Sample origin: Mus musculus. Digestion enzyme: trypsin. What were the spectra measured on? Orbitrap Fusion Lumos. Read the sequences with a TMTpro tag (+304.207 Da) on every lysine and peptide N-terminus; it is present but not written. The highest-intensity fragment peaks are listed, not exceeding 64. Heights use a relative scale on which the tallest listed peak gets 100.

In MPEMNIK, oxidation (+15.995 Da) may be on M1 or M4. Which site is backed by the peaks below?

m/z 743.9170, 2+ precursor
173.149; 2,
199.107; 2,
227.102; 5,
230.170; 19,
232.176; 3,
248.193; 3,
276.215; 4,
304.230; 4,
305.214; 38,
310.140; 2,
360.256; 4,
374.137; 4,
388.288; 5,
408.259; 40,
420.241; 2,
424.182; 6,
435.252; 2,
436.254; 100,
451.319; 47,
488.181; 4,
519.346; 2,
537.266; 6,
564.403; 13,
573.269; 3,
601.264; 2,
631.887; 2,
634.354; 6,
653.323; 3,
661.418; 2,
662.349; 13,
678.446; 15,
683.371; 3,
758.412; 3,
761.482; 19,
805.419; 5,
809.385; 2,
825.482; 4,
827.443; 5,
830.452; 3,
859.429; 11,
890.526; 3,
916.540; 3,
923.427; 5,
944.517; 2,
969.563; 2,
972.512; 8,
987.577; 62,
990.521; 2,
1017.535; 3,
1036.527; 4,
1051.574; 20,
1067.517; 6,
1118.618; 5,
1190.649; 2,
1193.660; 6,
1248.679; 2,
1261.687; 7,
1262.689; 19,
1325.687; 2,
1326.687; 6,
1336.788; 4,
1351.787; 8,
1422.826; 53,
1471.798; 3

Fits M4, not M1: b1 at 436.254, b3 at 662.349 and y6 at 1051.574. M4 carries the modification: MPEM(+15.99)NIK.

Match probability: 99%
Interpreted peaks: b1 at 436.254, y6-CH4SO at 987.577, y1 at 451.319, a1 at 408.259, intact tag at 305.214, y6 at 1051.574, y4-CH4SO at 761.482, y3 at 678.446, y2 at 564.403, b3 at 662.349, b5-CH4SO at 859.429, b6-CH4SO at 972.512, a3 at 634.354, b5 at 923.427, int(PE) at 227.102, int(PEM(+15.99)N) at 488.181, int(PEM(+15.99)) at 374.137, y4 at 825.482, y5-CH4SO at 890.526, int(PEM(+15.99)NI) at 601.264, int(PE-CO) at 199.107, y3-NH3 at 661.418, b4 at 809.385